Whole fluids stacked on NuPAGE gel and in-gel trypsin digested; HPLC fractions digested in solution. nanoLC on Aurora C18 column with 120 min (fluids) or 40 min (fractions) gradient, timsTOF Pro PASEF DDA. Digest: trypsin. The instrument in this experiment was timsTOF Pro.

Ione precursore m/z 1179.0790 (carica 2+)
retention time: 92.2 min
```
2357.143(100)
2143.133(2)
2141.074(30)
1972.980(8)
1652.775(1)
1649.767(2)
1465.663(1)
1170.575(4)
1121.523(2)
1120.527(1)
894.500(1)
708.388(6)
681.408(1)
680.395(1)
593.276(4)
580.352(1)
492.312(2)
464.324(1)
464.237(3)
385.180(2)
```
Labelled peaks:
464.237: y4
593.276: y5
1120.527: y9
1649.767: y14
1972.980: y17
2141.074: y19
708.388: b7
894.500: b9
680.395: a7
1170.575: precursor-NH3++
2357.143: precursor
1121.523: y9 M+1
Suggested sequence: SEPAPLISVEDVNQWVEDTTK, good, 90%
Modifications: none
Calculated monoisotopic mass: 2356.1434 Da
Share of listed intensity explained: 94%
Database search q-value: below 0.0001
Neutral mass: 2356.143 Da
Order taken from the database: S1-E2, P3-A4, P5-I7, S8-V9, E10-V12, N13-V16, D18-K21